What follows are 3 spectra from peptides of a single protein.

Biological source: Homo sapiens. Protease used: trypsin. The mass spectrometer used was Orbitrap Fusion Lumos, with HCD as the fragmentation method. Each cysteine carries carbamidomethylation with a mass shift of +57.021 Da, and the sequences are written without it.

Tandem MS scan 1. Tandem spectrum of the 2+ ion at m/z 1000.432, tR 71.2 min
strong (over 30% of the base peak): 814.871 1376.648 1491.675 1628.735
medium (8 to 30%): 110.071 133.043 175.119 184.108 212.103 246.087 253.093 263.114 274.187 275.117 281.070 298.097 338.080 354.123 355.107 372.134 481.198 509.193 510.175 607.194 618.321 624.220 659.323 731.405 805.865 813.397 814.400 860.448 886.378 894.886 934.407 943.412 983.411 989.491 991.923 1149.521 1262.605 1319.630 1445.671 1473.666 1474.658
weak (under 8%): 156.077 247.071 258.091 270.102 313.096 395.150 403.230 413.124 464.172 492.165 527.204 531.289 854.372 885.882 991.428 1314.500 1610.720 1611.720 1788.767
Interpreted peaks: 1491.675 is y13+, 1376.648 is y12+, 814.871 is y14++, 1628.735 is y14+, 274.187 is y2+, 1149.521 is y9+, 618.321 is y5+, 943.412 is y16++, 991.923 is precursor-NH3++, 175.119 is y1+, 110.071 is Imm-H, 372.134 is b3+, 805.865 is y14-H2O++, 1474.658 is y13-NH3+, 731.405 is y6+, 860.448 is y7+, 1319.630 is y11+, 1473.666 is y13-H2O+, 894.886 is y15++, 355.107 is b3-NH3+, 298.097 is internal CH, 624.220 is b5+, 133.043 is Imm-C(cam), 509.193 is b4+, 989.491 is y8+, 481.198 is a4+, 510.175 is internal PCHN[Deamidated], 354.123 is b3-H2O+, 212.103 is b2+, 886.378 is y15-NH3++, 934.407 is y16-H2O++, 184.108 is a2+, 607.194 is b5-NH3+, 253.093 is internal HN[Deamidated], 1262.605 is y10+, 531.289 is y4+, 403.230 is y3+, 413.124 is internal CHN[Deamidated], 492.165 is b4-NH3+, 395.150 is internal PCH, 991.428 is precursor-H2O++, 270.102 is internal CH-CO, 1611.720 is y14-NH3+, 1788.767 is y15+, 258.091 is internal PC, 885.882 is y15-H2O++, 1610.720 is y14-H2O+
Peptide: NPCHN[Deamidated]GGLCEEISQEVR
Confidence: almost certain, 99%

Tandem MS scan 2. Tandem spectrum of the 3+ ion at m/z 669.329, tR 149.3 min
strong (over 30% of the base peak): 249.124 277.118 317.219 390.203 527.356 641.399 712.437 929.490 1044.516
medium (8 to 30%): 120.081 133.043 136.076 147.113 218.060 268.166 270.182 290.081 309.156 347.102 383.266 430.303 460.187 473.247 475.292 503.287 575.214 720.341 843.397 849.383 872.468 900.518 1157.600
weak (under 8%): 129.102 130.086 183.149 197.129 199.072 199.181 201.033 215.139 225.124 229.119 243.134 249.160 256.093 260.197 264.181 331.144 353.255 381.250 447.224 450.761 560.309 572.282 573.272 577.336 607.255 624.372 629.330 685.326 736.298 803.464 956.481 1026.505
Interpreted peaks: 527.356 is y5+, 277.118 is b2+, 712.437 is y7+, 390.203 is b3+, 929.490 is y9+, 1044.516 is y10+, 641.399 is y6+, 317.219 is y3+, 249.124 is a2+, 120.081 is Imm-F, 849.383 is b7+, 218.060 is internal GC, 872.468 is y8+, 347.102 is internal GCE, 133.043 is Imm-C(cam), 147.113 is y1+, 503.287 is b4+, 460.187 is internal LGCE, 720.341 is b6+, 268.166 is internal PLG, 290.081 is internal CE, 1157.600 is y11+, 475.292 is a4+, 430.303 is y4+, 229.119 is internal LN[Deamidated], 130.086 is y1-NH3+, 381.250 is internal PLGL, 560.309 is b5+, 260.197 is y2+, 129.102 is y1-H2O+, 264.181 is y5++, 331.144 is internal LGC, 215.139 is internal EL-CO, 243.134 is internal EL, 624.372 is y6-NH3+, 225.124 is internal EL-H2O
Peptide: FELLGCELN[Deamidated]GCANPLGLK
Confidence: almost certain, 99%

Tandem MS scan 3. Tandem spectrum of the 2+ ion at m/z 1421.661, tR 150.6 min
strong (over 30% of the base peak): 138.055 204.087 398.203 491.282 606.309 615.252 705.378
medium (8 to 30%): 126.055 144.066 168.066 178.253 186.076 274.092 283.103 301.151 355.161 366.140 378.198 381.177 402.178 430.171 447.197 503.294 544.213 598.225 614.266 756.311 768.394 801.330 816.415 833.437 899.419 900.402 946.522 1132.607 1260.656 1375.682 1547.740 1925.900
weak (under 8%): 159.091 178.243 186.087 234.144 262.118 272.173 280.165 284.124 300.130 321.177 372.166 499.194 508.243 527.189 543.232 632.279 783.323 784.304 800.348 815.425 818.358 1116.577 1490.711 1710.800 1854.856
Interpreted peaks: 615.252 is b6-NH3+, 606.309 is y6+, 705.378 is y7+, 491.282 is y5+, 833.437 is y8+, 946.522 is y9+, 378.198 is y4+, 544.213 is b5-NH3+, 801.330 is b7-NH3+, 430.171 is b4-NH3+, 283.103 is b3-NH3+, 816.415 is y8-NH3+, 1375.682 is y12+, 900.402 is b8-NH3+, 1132.607 is y10+, 1925.900 is y18+, 447.197 is b4+, 614.266 is b6-H2O+, 1547.740 is y14+, 1260.656 is y11+, 899.419 is y16++, 159.091 is Imm-W, 543.232 is b5-H2O+, 300.130 is b3+, 234.144 is y2+, 1490.711 is y13+, 1854.856 is y17+, 262.118 is internal NF, 372.166 is internal NAW, 815.425 is y8-H2O+, 818.358 is b7+, 632.279 is b6+, 321.177 is y3+, 186.087 is b2+, 1710.800 is y15+, 800.348 is b7-H2O+
Peptide: QGNFNAWVAGSYGN[Deamidated]DQWLQVDLGSSK
Confidence: almost certain, 99%

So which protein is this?
Lactadherin (MFGE8, Q08431).

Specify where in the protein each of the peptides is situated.
NPCHNGGLCEEISQEVR (30-46), FELLGCELNGCANPLGLK (220-237), QGNFNAWVAGSYGNDQWLQVDLGSSK (272-297).

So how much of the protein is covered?
16% of the sequence (61 out of 387 residues).